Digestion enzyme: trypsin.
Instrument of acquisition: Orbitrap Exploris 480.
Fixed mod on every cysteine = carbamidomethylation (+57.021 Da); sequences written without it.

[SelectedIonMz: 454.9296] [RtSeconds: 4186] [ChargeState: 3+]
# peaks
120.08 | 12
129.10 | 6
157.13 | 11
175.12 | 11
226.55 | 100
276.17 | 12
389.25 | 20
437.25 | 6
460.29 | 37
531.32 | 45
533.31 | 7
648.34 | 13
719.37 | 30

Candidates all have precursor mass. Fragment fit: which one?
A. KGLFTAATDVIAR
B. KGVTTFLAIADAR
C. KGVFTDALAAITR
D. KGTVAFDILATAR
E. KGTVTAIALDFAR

C

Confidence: very strong, 99%
Fragment annotation: 531.32 -> y5 | 460.29 -> y4 | 719.37 -> b7 | 389.25 -> y3 | 648.34 -> b6 | 276.17 -> y2 | 120.08 -> immonium F | 175.12 -> y1 | 533.31 -> b5